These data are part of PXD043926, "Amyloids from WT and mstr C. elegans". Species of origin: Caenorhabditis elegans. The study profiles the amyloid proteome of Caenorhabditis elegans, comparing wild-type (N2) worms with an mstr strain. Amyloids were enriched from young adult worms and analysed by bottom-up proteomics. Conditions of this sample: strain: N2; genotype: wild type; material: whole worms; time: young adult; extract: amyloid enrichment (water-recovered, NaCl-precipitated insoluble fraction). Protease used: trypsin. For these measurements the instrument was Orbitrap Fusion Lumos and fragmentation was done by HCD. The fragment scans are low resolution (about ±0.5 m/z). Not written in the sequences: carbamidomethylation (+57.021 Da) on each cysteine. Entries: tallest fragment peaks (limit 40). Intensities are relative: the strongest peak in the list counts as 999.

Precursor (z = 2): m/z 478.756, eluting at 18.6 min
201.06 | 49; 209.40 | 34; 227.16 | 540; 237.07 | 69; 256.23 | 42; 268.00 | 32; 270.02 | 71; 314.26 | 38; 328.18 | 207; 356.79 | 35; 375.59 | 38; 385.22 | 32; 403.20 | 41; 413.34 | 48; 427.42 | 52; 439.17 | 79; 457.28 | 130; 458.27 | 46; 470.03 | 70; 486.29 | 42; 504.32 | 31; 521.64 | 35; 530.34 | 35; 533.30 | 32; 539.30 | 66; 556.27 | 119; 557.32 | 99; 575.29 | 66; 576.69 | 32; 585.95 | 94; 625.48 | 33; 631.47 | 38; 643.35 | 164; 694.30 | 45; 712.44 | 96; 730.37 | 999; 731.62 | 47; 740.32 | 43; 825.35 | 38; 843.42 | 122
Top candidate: LLSSVETAH [almost certain]
Elemental formula: C41H69N11O15
Calculated monoisotopic mass: 955.4975 Da
Explained intensity: 66%
Cleavages seen: 6 of 8
Taxon: Caenorhabditis elegans
Measured neutral mass: 955.497 Da
Stretches of unproven order: T7-H9
Labelled peaks: y_2 or b_2 at 227.16 | b_3 at 314.26 | y_3 at 328.18 | y_4-18 at 439.17 | y_4 at 457.28 | y_4 isotope at 458.27 | y_5 at 556.27 | y_6 at 643.35 | b_7-18 at 712.44 | y_7 at 730.37 | y_8-18 at 825.35 | y_8 at 843.42